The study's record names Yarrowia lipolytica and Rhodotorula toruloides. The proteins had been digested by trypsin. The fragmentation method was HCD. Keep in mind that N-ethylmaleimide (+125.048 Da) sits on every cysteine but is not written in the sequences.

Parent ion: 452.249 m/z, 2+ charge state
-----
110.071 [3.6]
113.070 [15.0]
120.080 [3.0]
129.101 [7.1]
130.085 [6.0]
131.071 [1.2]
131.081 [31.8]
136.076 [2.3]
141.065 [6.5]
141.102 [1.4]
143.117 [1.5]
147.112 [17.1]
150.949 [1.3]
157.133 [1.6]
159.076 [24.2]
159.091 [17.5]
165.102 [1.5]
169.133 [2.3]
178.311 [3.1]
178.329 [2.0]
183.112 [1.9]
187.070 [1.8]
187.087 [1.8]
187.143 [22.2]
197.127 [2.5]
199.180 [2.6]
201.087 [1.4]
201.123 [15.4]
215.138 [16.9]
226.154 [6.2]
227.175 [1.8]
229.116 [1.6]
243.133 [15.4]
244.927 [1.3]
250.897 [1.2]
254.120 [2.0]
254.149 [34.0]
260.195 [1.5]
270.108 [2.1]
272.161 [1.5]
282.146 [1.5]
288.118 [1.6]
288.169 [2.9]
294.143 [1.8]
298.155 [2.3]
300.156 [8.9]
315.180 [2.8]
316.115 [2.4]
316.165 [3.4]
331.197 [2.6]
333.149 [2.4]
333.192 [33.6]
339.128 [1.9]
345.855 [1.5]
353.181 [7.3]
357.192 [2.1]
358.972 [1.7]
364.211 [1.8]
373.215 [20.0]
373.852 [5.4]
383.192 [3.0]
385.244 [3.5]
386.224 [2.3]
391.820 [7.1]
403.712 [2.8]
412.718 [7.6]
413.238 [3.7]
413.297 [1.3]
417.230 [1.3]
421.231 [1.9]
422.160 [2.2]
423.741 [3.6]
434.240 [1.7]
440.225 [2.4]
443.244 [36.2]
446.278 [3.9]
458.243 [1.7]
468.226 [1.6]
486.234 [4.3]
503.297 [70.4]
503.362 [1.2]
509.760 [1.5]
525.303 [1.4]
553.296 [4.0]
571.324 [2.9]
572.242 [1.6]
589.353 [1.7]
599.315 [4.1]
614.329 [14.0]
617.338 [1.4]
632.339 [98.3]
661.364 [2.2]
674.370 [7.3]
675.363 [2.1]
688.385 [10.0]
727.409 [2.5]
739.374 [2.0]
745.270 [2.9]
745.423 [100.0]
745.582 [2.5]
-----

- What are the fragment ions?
  129.101 y1-18, 130.085 y1-17, 131.081 a2, 141.065 b2-18, 147.112 y1, 159.076 b2, 159.091 Imm-W, 187.070 internal EG, 187.143 internal TL-28, 197.127 internal TL-18, 215.138 internal TL, 243.133 internal LE, 254.149 b3-18, 272.161 b3, 282.146 internal LEG-18, 300.156 internal LEG, 315.180 y2-18, 316.165 y2-17, 333.192 y2, 357.192 internal GLW, 364.211 y6-18^2, 373.215 y6^2, 383.192 b4-18, 413.238 internal LEGL, 423.741 y7^2, 443.244 p-18^2, 446.278 y3, 486.234 internal EGLW, 503.297 y4, 553.296 b6-18, 614.329 y5-18, 632.339 y5, 727.409 y6-18, 739.374 b7-18, 745.423 y6

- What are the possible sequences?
  GTLEGLWK (0.99)

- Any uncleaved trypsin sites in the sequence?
  Zero missed sites.